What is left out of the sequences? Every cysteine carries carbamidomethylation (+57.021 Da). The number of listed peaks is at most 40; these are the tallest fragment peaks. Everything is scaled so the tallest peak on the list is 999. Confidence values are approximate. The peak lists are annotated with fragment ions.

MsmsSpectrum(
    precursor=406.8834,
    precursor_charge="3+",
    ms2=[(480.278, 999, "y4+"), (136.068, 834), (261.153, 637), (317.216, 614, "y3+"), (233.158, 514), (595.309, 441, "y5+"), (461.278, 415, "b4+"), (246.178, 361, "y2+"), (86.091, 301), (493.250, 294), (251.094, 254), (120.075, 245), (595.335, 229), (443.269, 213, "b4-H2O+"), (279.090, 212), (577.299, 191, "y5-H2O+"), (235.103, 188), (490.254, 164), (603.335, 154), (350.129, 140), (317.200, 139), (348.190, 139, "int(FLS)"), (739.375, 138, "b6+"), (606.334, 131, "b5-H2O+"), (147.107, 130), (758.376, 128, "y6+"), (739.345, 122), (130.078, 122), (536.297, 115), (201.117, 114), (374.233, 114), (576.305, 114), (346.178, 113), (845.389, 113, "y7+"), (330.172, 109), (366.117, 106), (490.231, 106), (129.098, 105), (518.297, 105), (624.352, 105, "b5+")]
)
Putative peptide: LFLSYDYAVK, 99%
Calculated mass: 1217.6332 Da; Mass error: -4.0 ppm; Intensity explained: 41%; Cleavages seen: 6 of 9; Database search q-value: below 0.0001; Protein: Prenylcysteine oxidase 1 (PCYOX1, Q9UHG3); Location: 421-430; Organism: Homo sapiens; Measured neutral mass: 1217.628 Da; Stretches of unproven order: L1-L3, V9-K10

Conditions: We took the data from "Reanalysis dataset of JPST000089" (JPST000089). In terms of species, the sample is from Homo sapiens. Peptides were identified with three search engines combined by a search-engine-independent score at 1% false discovery rate. Runs appear to be repeated analyses of one cell line without experimental groups. Experimental condition: strain: TIG-120; material: dermal fibroblast cells. The proteins underwent trypsin digestion. The experiment used TripleTOF 5600 as its mass spectrometer.